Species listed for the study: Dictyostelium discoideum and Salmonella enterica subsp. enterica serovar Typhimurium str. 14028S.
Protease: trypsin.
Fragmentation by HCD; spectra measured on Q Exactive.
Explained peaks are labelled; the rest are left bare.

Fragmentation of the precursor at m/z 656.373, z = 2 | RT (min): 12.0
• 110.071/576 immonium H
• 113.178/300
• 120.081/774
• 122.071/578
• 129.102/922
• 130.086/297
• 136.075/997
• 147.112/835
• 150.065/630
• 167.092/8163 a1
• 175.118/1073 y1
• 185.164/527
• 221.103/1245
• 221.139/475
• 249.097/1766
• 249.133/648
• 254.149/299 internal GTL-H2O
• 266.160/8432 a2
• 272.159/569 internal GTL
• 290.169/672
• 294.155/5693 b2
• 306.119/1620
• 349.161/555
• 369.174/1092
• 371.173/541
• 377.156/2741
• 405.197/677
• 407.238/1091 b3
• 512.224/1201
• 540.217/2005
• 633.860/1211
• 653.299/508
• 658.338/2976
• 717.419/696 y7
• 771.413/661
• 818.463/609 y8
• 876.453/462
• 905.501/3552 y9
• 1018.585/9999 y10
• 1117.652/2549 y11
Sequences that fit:
#1 H[Carbamidomethyl]VISTGTLASLR (low, 50%)
#2 [Carbamidomethyl]-HVISTGTLASLR (very low, 35%)
Positional isomers that this scan does not fully resolve.
Source protein: Putative bifunctional amine oxidase DDB_G0291301 (DDB_G0291301, Q54EW2)
Organism: Dictyostelium discoideum
Observed mass: 1310.731 Da